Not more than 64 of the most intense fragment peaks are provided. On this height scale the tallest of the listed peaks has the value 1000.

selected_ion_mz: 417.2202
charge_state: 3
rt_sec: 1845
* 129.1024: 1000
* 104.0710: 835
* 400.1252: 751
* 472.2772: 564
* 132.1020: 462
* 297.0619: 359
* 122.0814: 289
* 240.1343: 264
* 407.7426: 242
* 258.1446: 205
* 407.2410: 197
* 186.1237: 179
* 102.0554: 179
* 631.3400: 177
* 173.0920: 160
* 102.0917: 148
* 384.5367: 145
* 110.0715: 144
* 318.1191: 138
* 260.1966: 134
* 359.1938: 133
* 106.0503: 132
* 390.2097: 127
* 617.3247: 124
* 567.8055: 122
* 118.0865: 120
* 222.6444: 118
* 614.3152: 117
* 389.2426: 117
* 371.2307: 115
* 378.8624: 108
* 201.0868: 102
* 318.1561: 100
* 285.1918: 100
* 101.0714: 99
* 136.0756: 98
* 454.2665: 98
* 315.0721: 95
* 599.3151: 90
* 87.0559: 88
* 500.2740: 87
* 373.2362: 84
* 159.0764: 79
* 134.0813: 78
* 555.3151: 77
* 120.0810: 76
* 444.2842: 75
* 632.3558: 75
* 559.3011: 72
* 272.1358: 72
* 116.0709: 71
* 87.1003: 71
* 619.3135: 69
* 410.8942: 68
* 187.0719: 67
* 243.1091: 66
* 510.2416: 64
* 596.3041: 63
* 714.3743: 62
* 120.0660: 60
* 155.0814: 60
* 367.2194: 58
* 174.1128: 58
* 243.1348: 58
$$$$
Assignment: KETIM[Oxidation]NQEKL
Confidence: 99%
Modifications: oxidation on M5
Elemental formula: C52H92N14O19S
Matched intensity: 30%
Bonds covered: 7 of 9
Source protein: Transcription factor BTF3 (BTF3, P20290)
Position in protein: 46-55
Protein's organism: Homo sapiens
Order taken from the database: K1-E2, N6-Q7
Assigned peaks: 472.2772 is b4; 132.1020 is y1; 240.1343 is b2-H2O; 258.1446 is b2; 102.0554 is immonium E; 631.3400 is y5; 260.1966 is y2; 359.1938 is b3; 614.3152 is y5-NH3; 389.2426 is y3; 371.2307 is y3-H2O; 101.0714 is immonium Q; 454.2665 is b4-H2O; 87.0559 is immonium N; 500.2740 is y4-NH3; 555.3151 is b5-CH4SO; 444.2842 is a4; 619.3135 is b5; 714.3743 is y6-CH4SO

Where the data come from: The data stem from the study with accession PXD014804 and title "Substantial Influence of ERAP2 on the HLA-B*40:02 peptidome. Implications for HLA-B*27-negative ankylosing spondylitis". Sample from Homo sapiens. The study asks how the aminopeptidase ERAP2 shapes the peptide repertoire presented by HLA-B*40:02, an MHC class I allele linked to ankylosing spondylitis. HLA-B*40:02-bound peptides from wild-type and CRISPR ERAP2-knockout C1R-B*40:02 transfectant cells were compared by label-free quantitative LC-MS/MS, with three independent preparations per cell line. HLA class I peptides immunopurified from 1x10^9 cells with W6/32 antibody, eluted with 1% TFA, 5 kDa filtered; Reprosil C18-Aqua capillary column, 180 min 7-40% acetonitrile gradient, Q Exactive Plus data-dependent MS/MS. No protease step here; the peptides were measured undigested. The technique used to fragment the peptides was HCD.